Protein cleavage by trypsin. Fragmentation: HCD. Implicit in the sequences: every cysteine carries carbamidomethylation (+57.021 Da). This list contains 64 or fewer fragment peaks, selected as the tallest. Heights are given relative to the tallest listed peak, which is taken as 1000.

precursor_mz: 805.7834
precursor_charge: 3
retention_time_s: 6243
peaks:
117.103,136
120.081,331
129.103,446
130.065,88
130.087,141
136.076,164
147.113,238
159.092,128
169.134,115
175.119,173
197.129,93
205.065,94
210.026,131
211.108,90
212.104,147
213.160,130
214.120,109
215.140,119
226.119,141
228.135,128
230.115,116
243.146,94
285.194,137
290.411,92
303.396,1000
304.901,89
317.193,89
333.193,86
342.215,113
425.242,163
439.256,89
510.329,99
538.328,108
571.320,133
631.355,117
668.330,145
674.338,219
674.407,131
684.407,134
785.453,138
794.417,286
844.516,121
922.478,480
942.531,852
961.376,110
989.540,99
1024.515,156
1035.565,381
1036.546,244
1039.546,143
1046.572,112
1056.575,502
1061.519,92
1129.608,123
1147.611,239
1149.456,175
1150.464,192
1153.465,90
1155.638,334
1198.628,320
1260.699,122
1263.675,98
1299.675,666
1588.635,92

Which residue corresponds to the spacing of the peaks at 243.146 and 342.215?
Observed difference: 99.069. Matching residue: valine (V). Residue mass: 99.068.

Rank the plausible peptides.
NKVTQLTGFGTIVNPNEVEVKK [0.99]

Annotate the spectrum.
147.11 [y(1)], 942.53 [y(8)], 1056.58 [y(9)], 1155.64 [y(10)], 243.15 [b(2)], 342.22 [b(3)], 571.32 [b(5)], 684.41 [b(6)], 785.45 [b(7)], 989.54 [b(9)], 1046.57 [b(10)], 1147.61 [b(11)], 1260.70 [b(12)], 129.10 [y(1)-H2O], 130.09 [y(1)-NH3], 1039.55 [y(9)-NH3], 226.12 [b(2)-NH3], 1129.61 [b(11)-H2O], 668.33 [internal PNEVEV], 120.08 [F immonium]
Likely interfering peptide: AAGITYIQYSNIAAR (2+, m/z 806.43): 175.12 [y(1)], 317.19 [y(3)], 631.36 [y(6)], 794.42 [y(7)], 922.48 [y(8)], 1035.57 [y(9)], 1198.63 [y(10)], 1299.68 [y(11)]